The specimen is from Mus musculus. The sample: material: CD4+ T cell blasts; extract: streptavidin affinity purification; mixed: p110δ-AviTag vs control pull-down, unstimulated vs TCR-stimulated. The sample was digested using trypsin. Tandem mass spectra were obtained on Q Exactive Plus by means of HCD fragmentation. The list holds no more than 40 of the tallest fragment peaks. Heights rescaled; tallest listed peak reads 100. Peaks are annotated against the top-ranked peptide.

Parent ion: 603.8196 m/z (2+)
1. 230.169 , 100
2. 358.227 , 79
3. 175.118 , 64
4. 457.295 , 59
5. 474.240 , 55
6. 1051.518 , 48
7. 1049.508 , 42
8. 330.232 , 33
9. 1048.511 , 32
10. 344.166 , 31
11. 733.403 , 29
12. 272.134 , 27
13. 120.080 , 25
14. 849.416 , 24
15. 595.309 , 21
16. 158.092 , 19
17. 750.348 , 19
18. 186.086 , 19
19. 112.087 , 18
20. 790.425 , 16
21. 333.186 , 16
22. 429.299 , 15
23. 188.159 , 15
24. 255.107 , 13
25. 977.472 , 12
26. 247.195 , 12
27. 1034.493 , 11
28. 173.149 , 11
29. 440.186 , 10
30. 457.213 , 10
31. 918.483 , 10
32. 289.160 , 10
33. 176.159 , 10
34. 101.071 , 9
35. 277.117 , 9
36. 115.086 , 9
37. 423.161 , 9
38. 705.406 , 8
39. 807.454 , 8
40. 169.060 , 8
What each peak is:
101.071,imm Q
112.087,imm R-NH3
120.080,imm F
158.092,y1-NH3
175.118,y1
186.086,internal-GQ
230.169,whole tag
272.134,y2-NH3
277.117,internal-FE
289.160,y2
330.232,a1
358.227,b1
429.299,a2
457.213,y4-NH3
457.295,b2
474.240,y4
595.309,precursor-NH3²⁺
705.406,a4
733.403,b4
750.348,y6
790.425,b5
849.416,y7
918.483,b6
Assignment: [TMT6plex]-QVFEGQNR
Conf.: 99%
Not ruled out: none found
Modified residues: a TMT 6/10/11-plex tag on the N-terminus
Chemical formula: C49[13C]4H84N15[15N]O16
Calculated monoisotopic mass: 1205.6356 Da
Mass error: -9.0 ppm
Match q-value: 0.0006
Organism: Mus musculus